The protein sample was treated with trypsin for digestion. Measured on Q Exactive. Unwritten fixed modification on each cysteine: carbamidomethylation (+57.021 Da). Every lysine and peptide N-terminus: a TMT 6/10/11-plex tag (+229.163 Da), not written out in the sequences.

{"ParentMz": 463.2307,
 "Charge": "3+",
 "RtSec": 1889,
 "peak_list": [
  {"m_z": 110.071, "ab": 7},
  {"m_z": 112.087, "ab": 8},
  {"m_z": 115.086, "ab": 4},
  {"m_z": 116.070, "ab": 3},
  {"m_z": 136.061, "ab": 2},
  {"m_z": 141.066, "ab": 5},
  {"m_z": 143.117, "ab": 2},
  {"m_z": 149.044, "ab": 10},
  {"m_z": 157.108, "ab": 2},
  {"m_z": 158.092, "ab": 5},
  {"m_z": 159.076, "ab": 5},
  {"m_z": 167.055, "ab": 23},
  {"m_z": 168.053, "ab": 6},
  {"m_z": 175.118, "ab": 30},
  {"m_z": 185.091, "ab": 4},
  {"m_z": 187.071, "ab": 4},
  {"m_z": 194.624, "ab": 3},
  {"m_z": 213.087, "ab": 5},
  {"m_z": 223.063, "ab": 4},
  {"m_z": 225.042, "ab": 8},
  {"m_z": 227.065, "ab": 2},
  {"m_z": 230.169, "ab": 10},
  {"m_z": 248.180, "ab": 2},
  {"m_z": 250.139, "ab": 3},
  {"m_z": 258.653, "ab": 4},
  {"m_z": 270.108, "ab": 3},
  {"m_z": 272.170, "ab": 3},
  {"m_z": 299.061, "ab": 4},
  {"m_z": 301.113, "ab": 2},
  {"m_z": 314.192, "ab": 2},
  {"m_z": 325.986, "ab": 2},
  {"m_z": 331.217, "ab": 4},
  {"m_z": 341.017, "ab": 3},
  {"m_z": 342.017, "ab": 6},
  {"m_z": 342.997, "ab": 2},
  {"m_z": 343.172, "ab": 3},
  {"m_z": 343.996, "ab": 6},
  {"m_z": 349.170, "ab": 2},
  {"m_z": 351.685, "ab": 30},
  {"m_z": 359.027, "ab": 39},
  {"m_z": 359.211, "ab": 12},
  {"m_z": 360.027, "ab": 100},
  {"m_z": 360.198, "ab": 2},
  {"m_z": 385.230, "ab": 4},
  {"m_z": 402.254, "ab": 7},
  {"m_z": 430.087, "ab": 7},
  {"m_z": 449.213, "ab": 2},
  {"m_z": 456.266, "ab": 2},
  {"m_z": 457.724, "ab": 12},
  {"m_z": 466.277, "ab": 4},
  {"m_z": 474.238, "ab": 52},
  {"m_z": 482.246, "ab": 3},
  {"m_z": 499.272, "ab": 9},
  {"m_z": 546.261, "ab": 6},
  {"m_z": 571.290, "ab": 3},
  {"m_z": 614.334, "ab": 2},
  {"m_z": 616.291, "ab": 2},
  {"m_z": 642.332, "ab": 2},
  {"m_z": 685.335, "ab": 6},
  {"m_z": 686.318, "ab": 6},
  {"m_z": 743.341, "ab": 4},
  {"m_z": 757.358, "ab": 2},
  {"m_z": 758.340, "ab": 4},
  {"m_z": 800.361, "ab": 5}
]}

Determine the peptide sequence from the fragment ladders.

The neutral mass of the precursor (m/z 463.2307, 3+) is 1386.670 Da.

y ladder, read from the C-terminal end, beginning with water plus a proton (19.018):
y1 175.118: +156.100 = R
y2 331.217: +156.099 = R
y3 402.254: +71.037 = A
From the end of the y ladder to the whole peptide (MH+): 985.42 = a gap of unknown composition

b ions, from the N-terminus, starting at a proton (1.007):
b1 359.211: +358.204 = E with the terminal +229.16
b2 474.238: +115.027 = D
b3 571.290: +97.052 = P
b4 686.318: +115.028 = D
b5 743.341: +57.023 = G

Given the precursor mass, the b ion at 743.341 and the y ion at 402.254 break bonds that are 243.09 apart: a gap that fits D + Q, or E + N, or G + W (order open)

So far the sequence reads EDPDG(243.09 Da)ARR, with masses in place of the unread parts.

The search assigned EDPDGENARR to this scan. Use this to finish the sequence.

Gap 243.09 -> EN (243.086)
Calculated mass 1386.669 Da; observed 1386.670 Da.

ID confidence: high
Marked peaks:
112.087,imm R-NH3
157.108,y1-H2O
158.092,y1-NH3
175.118,y1
230.169,intact tag
250.139,y4-NH3^2+
258.653,y4^2+
270.108,int PDG
301.113,int GEN
314.192,y2-NH3
331.217,y2
343.172,y6-NH3^2+
351.685,y6^2+
359.211,b1
385.230,y3-NH3
402.254,y3
449.213,y8-NH3^2+
457.724,y8^2+
474.238,b2
499.272,y4-NH3
571.290,b3
685.335,y6-NH3
686.318,b4
743.341,b5
800.361,y7-NH3